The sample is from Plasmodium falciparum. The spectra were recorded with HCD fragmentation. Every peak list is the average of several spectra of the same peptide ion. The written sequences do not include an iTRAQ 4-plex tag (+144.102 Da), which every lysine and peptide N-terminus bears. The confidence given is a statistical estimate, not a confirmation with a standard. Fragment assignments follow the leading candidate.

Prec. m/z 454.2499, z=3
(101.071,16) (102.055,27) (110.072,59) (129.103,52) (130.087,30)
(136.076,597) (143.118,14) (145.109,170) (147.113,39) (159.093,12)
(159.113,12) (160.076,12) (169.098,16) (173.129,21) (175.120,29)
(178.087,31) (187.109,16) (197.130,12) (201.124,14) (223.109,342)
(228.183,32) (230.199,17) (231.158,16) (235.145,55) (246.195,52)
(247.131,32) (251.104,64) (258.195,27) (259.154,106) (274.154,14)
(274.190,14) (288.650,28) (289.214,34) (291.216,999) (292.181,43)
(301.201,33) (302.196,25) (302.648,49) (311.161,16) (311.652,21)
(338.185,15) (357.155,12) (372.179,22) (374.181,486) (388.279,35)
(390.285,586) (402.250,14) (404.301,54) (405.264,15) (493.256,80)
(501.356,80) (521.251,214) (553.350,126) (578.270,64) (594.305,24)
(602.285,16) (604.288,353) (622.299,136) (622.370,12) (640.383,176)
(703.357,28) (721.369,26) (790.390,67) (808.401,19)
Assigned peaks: imm(Y) at 136.076 | cleaved tag at 145.109 | internal-VS-CO at 159.113 | internal-VS-H2O at 169.098 | internal-TV-CO at 173.129 | internal-VS at 187.109 | internal-TV at 201.124 | internal-SY-CO at 223.109 | a1 at 231.158 | internal-SY at 251.104 | b1 at 259.154 | y1-NH3 at 274.190 | y1 at 291.216 | b2-NH3 at 357.155 | b2 at 374.181 | y2 at 390.285 | a3 at 493.256 | b3 at 521.251 | y3 at 553.350 | a4 at 594.305 | b4-H2O at 604.288 | b4 at 622.299 | y4-H2O at 622.370 | y4 at 640.383 | b5-H2O at 703.357 | b5 at 721.369 | b6-H2O at 790.390 | b6 at 808.401
ID: NDFTVSYVK (prob. 99%)
PTMs: only the fixed ones | Bonds covered: 8 of 8